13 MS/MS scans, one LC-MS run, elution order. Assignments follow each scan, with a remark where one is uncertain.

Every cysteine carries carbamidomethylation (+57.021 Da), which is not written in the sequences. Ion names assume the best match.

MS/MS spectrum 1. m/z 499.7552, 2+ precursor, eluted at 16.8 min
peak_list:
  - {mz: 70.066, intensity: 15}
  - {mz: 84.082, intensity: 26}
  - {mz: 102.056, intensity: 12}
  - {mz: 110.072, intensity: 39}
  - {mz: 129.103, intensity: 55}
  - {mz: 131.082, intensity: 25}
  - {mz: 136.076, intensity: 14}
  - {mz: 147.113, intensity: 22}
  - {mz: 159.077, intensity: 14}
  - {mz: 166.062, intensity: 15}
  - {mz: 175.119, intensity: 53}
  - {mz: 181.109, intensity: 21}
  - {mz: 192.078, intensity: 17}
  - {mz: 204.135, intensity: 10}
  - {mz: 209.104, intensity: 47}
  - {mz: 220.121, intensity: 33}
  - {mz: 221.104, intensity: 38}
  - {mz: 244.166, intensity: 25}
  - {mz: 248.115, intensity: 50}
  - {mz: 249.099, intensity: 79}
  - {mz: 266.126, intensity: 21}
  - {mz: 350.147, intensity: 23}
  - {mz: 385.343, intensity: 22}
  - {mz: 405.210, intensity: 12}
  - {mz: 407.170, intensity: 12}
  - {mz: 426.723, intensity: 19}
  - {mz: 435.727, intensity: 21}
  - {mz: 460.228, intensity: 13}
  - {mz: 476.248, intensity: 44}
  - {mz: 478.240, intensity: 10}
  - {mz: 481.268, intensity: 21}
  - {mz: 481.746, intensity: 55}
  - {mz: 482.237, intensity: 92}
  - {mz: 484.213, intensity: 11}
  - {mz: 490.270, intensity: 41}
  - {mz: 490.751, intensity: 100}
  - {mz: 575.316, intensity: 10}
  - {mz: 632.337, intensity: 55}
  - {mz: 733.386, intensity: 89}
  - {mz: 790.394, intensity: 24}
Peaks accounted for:
y1 +R	175.119
y3 +TE	405.210
y4 +A	476.248
y5 +V	575.316
y6 +G	632.337
y7 +T	733.386
y8++ +H	435.727
b2 +QH	266.126
y8-H2O++	426.723
b2-H2O	248.115
b2-NH3	249.099
b3-NH3	350.147
b4-NH3	407.170
precursor-H2O++	490.751
TG-CO internal	131.082
TG internal	159.077
imm E	102.056
imm H	110.072
Possible peptides:
- QHTGVATER (99%)

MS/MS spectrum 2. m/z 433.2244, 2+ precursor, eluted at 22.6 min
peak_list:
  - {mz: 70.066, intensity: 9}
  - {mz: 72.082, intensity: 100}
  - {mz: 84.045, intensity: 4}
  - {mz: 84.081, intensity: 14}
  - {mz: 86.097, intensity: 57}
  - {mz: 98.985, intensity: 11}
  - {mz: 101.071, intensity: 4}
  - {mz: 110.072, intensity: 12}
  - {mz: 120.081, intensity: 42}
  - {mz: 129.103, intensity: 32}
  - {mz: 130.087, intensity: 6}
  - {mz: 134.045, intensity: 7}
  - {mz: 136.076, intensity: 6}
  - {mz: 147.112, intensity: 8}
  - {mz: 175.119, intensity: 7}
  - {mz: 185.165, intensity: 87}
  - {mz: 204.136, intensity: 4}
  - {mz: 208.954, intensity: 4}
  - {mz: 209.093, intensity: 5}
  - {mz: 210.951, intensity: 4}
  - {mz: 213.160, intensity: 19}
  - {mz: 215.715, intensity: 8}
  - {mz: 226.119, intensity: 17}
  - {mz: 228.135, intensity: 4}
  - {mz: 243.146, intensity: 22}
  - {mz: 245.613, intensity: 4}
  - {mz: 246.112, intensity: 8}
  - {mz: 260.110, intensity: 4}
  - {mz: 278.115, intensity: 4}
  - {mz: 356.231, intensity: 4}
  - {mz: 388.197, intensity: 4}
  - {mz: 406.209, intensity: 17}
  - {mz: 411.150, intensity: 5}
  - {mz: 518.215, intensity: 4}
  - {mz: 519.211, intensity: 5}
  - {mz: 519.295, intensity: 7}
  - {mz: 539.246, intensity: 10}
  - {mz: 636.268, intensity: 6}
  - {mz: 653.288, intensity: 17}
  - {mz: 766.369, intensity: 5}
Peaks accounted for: -
Possible peptides: no confident match

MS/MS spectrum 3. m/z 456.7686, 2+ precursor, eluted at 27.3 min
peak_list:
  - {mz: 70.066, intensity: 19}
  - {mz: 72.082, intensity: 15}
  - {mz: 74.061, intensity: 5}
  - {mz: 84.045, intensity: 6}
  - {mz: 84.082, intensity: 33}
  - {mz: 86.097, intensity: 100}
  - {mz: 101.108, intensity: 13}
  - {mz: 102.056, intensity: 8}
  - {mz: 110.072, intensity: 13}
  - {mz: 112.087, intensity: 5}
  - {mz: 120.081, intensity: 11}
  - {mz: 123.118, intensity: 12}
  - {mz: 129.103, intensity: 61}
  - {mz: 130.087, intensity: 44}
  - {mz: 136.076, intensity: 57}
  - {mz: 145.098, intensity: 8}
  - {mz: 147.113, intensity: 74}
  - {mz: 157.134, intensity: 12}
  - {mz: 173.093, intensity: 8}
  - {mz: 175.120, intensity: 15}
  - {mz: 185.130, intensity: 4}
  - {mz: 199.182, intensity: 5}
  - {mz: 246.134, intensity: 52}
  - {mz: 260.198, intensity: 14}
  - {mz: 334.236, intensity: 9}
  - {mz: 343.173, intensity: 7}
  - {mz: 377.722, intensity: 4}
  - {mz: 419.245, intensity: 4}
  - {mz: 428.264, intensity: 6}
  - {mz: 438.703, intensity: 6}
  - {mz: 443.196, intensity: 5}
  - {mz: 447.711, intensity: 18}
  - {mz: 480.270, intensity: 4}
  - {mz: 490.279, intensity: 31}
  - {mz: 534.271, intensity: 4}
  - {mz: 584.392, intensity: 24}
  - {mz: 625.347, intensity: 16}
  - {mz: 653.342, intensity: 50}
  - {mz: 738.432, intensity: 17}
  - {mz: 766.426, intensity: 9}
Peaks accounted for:
y1 +K	147.113
y2 +I	260.198
b3 +RYV	419.245
b4 +A	490.279
b5 +Y	653.342
b6 +I	766.426
y1-H2O	129.103
y1-NH3	130.087
a5	625.347
a6	738.432
imm V	72.082
imm K-NH3	84.082
imm L/I	86.097
imm K	101.108
imm R-NH3	112.087
imm Y	136.076
Possible peptides:
- RYVAYIK (55%)

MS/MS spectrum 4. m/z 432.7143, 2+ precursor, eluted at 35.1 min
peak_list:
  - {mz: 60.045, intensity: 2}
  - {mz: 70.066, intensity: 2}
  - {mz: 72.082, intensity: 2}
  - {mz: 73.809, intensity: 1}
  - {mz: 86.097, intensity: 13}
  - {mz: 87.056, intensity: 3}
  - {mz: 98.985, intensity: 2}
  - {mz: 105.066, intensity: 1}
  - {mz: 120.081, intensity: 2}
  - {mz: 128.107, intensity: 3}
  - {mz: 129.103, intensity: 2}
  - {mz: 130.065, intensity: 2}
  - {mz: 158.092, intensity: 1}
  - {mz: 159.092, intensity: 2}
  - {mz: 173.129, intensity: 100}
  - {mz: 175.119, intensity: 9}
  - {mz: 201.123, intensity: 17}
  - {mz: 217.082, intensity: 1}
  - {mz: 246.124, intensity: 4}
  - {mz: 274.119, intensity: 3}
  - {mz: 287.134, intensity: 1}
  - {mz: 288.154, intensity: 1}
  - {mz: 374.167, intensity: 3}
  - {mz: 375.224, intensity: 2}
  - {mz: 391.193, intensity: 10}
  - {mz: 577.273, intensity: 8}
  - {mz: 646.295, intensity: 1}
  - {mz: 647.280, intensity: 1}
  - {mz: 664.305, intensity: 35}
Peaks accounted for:
y1 +R	175.119
y3 +SE	391.193
y4 +W	577.273
y5 +S	664.305
b2 +SI	201.123
b3 +S	288.154
y1-NH3	158.092
y2-NH3	287.134
y3-NH3	374.167
y5-H2O	646.295
y5-NH3	647.280
a1	60.045
a2	173.129
SE internal	217.082
SW-CO internal	246.124
SW internal	274.119
imm L/I	86.097
imm W	159.092
Possible peptides:
- SISWSER (60%)

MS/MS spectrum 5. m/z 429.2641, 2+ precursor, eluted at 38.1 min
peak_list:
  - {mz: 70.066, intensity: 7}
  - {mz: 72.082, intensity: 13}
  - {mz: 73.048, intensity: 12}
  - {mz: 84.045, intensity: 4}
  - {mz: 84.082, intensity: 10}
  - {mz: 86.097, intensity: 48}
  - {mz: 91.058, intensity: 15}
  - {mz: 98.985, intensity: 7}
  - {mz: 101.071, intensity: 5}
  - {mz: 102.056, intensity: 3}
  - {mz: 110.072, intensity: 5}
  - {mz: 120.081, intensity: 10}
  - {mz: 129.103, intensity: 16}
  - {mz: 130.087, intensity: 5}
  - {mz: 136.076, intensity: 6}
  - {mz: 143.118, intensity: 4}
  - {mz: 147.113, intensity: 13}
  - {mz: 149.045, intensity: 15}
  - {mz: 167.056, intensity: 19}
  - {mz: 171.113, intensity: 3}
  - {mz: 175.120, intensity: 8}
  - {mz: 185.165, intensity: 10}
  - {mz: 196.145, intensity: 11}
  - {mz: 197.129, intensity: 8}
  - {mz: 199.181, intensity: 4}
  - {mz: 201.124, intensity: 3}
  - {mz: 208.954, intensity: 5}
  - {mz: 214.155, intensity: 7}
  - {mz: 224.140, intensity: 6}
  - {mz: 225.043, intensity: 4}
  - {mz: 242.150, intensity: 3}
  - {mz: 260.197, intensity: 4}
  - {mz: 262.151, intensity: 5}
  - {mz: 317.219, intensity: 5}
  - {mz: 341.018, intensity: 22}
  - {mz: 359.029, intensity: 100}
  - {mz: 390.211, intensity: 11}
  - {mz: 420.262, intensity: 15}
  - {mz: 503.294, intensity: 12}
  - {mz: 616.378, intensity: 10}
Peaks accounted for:
y1 +R	175.120
y2 +S	262.151
y3 +Q	390.211
y4 +L	503.294
y5 +L	616.378
b2 +QL	242.150
b2-H2O	224.140
a1	101.071
a2	214.155
precursor-H2O++	420.262
imm Q-NH3	84.045
imm L/I	86.097
Possible peptides:
- QLLLQSR (85%)

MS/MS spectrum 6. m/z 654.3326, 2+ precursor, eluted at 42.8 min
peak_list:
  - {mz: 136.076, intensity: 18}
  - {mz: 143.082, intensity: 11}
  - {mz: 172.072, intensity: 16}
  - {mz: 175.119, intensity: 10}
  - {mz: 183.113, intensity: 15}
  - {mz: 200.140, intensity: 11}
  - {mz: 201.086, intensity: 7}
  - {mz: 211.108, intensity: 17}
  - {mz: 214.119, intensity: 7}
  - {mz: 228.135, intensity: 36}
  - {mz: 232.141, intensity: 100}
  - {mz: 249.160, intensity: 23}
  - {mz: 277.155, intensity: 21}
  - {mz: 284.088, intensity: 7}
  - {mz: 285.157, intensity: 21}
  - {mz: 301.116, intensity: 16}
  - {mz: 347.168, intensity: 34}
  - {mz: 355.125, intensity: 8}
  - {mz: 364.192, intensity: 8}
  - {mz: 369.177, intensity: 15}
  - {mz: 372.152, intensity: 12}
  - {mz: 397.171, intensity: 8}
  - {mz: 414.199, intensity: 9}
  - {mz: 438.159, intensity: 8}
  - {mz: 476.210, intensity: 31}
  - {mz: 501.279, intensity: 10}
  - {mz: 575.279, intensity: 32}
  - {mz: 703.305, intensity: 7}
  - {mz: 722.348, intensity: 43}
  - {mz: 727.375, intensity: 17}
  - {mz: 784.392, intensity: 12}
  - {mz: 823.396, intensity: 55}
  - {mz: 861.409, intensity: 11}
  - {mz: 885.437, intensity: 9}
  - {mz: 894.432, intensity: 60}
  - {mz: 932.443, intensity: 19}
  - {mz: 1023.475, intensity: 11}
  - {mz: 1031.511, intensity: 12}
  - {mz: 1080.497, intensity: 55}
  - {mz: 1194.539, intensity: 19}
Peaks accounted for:
y1 +R	175.119
y7	861.409
y8 +A	932.443
y9 +V	1031.511
b2 +YL	277.155
a2	249.160
imm Y	136.076
Possible peptides:
- YLVASQDENLR (75%)

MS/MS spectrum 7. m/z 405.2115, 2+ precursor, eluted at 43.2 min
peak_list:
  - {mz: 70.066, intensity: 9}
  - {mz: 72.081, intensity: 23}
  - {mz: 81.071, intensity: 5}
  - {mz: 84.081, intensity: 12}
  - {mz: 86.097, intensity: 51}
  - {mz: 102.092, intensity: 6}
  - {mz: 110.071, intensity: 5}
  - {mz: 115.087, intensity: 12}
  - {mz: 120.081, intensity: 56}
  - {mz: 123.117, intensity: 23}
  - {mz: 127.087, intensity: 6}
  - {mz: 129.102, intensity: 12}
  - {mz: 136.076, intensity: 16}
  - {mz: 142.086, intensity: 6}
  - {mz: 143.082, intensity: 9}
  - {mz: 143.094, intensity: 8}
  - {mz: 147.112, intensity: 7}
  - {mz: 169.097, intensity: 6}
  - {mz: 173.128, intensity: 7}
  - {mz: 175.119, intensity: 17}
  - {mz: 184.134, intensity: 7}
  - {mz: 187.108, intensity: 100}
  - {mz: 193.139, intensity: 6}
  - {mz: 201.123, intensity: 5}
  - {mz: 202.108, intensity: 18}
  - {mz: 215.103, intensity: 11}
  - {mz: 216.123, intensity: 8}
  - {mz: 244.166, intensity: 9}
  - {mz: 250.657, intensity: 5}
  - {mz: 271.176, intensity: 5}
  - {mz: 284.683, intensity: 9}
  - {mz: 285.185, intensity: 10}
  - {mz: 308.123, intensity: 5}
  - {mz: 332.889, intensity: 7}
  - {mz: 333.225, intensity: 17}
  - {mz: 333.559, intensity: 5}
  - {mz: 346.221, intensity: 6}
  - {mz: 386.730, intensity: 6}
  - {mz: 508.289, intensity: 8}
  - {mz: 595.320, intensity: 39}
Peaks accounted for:
y1 +R	175.119
y4 +GYL	508.289
y5 +S	595.320
b2 +DV	215.103
y2-NH3	271.176
a2	187.108
SGY internal	308.123
imm V	72.081
imm L/I	86.097
imm Y	136.076
Possible peptides:
- DVSGYLR (30%)

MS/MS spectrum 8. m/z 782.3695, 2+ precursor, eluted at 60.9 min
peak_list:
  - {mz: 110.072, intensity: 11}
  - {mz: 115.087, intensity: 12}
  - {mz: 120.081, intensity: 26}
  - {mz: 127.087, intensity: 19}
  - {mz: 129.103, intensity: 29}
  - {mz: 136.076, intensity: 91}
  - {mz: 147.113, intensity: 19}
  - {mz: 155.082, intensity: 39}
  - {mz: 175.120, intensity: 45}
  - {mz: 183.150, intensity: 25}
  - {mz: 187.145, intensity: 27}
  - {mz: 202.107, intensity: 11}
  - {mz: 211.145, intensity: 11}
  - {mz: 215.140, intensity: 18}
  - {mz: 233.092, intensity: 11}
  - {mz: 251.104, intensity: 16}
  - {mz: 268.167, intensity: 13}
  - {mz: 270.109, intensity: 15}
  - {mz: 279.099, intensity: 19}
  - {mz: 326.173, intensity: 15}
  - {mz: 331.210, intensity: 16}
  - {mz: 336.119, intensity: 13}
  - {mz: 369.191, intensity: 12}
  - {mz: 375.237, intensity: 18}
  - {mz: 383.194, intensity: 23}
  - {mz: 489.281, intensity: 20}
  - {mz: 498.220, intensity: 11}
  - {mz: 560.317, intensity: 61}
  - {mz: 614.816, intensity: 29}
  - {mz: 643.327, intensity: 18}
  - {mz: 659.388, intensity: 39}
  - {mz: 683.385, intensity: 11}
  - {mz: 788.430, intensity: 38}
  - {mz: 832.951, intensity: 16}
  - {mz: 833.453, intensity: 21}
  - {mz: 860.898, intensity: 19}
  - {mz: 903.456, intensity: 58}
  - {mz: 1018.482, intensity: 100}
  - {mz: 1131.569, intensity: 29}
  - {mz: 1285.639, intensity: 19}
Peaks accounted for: -
Possible peptides: no confident match

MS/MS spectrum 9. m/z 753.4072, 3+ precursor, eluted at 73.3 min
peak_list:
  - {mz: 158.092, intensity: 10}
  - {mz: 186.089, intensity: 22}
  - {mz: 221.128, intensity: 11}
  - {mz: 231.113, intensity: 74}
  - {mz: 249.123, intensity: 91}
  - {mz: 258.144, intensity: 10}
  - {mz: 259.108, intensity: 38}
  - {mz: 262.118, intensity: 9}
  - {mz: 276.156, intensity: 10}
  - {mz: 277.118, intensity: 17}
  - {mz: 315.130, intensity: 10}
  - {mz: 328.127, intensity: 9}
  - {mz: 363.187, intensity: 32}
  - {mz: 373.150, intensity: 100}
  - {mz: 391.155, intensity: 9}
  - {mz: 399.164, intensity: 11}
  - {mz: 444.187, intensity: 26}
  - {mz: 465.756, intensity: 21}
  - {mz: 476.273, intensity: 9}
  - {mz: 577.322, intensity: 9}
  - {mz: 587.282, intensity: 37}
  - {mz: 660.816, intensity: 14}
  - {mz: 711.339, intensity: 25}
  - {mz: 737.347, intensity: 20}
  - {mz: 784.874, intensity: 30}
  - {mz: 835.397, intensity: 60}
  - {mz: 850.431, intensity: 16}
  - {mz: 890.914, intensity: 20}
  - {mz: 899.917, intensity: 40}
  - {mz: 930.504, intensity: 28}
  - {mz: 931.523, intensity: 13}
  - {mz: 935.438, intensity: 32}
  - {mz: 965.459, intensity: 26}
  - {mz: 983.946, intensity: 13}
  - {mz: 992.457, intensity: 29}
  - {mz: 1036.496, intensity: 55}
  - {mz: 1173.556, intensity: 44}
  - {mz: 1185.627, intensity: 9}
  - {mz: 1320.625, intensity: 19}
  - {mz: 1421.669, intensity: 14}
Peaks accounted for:
y9	930.504
y9++	465.756
y12 +PGT	1185.627
Possible peptides:
- AASAISTSILASPGTPPSNFVAAK (45%)
Likely co-fragmented peptide: EFNAETFTFHADICTLSEK, charge 3, m/z 754.01; its peaks: y2 276.156, b2 277.118, y3 363.187, y4 476.273, y5 577.322, y6 737.347, y7 850.431, y8 965.459, y9 1036.496, y10 1173.556, y11 1320.625, y12 1421.669

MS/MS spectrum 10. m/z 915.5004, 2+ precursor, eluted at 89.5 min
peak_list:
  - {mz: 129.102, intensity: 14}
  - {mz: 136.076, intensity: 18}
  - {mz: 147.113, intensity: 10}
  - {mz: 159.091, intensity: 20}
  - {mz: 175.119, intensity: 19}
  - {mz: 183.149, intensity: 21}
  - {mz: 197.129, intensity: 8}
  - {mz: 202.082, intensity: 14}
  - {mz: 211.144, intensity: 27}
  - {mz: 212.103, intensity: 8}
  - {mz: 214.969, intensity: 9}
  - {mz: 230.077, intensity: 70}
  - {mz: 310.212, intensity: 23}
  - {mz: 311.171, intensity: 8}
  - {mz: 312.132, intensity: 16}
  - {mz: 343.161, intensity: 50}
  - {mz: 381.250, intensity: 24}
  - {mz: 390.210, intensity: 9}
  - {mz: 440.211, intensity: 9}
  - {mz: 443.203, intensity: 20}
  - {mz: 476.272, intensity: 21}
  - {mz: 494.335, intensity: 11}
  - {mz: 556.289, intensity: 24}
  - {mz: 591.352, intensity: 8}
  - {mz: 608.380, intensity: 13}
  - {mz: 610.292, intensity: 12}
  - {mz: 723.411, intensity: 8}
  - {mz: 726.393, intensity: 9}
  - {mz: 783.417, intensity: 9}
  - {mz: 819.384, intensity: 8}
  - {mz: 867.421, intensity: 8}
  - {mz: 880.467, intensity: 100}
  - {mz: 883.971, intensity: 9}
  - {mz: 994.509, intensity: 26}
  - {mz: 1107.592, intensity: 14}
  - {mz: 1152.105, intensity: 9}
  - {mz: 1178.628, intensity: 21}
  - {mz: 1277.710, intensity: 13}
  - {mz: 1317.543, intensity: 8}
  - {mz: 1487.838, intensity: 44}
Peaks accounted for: -
Possible peptides: not identified

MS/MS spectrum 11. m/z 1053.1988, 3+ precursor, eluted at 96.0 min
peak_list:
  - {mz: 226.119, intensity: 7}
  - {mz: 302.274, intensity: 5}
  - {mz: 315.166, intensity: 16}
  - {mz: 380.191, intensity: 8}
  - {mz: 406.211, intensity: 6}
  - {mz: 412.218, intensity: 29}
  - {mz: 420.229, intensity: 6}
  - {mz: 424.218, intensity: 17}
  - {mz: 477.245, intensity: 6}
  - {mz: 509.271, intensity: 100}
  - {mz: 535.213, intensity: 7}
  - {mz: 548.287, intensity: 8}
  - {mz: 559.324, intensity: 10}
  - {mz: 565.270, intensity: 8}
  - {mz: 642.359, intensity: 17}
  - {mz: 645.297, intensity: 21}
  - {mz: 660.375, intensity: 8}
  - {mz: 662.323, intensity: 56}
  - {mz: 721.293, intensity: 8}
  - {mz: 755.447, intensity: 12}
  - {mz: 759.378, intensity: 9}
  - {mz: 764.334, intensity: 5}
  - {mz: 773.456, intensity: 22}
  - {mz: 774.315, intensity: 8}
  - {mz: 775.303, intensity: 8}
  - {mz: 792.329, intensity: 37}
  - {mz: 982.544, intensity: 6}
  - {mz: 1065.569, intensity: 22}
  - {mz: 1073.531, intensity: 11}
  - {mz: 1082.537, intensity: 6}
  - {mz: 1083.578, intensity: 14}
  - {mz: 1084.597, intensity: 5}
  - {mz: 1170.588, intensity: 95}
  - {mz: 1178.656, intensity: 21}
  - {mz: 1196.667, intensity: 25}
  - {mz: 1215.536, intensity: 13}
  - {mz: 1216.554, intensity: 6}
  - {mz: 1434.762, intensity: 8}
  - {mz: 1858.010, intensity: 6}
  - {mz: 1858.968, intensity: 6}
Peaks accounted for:
y3 +PQA	315.166
y4 +P	412.218
y5 +P	509.271
y11	1073.531
y12 +P	1170.588
b5	535.213
b6 +W	721.293
b7 +A	792.329
b12	1215.536
b7-H2O	774.315
b7-NH3	775.303
a7	764.334
PQ internal	226.119
PPGQ internal	380.191
PPAGT internal	424.218
PPPGQ internal	477.245
PPPPGI internal	559.324
PPGQAN internal	565.270
Possible peptides:
- DQYGAWAPPAGTPPPPGITIPPPGQANPPPQA (90%)

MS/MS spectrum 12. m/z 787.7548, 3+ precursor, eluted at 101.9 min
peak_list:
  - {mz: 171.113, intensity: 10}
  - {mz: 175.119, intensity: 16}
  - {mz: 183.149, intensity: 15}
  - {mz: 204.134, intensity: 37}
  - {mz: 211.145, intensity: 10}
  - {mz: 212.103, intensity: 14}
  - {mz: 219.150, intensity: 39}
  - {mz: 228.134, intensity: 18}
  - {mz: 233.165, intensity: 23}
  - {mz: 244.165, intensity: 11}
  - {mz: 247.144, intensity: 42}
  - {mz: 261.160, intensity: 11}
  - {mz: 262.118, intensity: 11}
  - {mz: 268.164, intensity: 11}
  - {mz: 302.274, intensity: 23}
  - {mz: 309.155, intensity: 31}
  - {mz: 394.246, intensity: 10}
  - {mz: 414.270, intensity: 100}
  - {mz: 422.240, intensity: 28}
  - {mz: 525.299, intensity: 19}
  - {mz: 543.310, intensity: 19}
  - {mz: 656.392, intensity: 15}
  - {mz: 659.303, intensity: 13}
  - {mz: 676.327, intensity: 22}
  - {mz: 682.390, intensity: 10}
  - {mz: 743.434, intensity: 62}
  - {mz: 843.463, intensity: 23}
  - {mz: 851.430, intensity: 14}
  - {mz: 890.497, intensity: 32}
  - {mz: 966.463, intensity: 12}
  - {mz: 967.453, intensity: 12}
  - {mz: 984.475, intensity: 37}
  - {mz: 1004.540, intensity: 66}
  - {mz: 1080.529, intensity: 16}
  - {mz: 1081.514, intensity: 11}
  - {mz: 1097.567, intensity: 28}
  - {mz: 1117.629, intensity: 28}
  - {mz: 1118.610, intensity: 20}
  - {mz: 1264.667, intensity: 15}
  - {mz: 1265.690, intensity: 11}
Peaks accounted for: -
Possible peptides: no confident match

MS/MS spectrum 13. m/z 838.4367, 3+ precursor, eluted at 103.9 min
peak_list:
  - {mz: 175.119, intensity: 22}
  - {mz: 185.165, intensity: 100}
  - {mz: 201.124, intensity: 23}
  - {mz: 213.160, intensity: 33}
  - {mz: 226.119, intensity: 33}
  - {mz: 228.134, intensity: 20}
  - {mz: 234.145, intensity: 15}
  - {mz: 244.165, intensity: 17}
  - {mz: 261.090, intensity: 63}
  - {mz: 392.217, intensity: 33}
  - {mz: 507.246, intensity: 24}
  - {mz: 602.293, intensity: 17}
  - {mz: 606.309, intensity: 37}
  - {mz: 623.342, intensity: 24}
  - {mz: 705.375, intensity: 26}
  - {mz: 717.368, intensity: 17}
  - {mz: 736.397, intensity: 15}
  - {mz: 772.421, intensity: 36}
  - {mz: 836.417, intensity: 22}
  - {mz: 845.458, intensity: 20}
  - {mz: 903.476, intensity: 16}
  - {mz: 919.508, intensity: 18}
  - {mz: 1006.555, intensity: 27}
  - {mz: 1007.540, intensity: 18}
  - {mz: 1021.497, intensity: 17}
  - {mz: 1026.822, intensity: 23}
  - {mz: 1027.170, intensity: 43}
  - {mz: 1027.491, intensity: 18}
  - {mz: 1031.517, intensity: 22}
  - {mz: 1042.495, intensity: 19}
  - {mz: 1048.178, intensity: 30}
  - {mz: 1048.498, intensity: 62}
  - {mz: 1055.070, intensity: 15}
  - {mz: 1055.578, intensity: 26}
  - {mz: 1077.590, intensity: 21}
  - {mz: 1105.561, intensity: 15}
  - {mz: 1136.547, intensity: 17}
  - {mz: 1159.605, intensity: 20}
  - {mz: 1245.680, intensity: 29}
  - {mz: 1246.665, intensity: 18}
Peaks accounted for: -
Possible peptides: unidentified

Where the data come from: The sample under study is from Ectocarpus siliculosus. Sample details: strain: Ec32; material: histones from isolated nuclei; extract: acid-extracted histones, SDS-PAGE gel band, protease digest. Digestion: trypsin. MS instrument: Q Exactive HF-X | fragmentation: HCD.